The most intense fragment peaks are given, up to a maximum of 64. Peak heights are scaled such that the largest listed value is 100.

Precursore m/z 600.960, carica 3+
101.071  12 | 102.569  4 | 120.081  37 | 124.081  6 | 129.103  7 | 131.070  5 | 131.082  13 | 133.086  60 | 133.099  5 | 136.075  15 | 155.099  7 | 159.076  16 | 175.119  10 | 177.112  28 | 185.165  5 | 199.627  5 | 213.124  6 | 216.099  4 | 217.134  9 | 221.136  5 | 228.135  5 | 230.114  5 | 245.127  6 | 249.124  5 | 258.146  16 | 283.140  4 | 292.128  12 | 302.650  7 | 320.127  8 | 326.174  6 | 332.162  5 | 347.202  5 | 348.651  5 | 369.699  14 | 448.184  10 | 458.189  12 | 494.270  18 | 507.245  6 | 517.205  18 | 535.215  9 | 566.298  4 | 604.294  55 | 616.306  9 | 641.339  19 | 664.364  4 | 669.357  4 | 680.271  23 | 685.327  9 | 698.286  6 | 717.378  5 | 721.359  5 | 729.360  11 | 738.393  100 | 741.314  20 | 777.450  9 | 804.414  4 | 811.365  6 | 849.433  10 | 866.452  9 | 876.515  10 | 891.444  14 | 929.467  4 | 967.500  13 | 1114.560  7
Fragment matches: y6 at 604.294, imm(F) at 120.081, b5-H2O at 680.271, b4-H2O at 517.205, imm(Y) at 136.075, y9 at 891.444, imm(Q) at 101.071, a2 at 292.128, PGSTD internal at 458.189, b3 at 448.184, b4 at 535.215, b2 at 320.127, y1-H2O at 129.103, y6 2+ at 302.650, b5 at 698.286, b6 at 811.365, y5 at 507.245, y7 at 717.378, y8 at 804.414
Best hit: (cam)-DFQSYIVSSLPGSTDK (confidence 0.45) or D(cam)FQSYIVSSLPGSTDK (confidence 0.25) or another sequence or form (confidence 0.30)
Positional isomers that this scan does not fully resolve.
Observed mass: 1799.858 Da

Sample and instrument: Origin (species): Saccharomyces cerevisiae. Sample conditions: material: mitochondria. Proteolysis: trypsin. Note that the instrument was Orbitrap Exploris 480.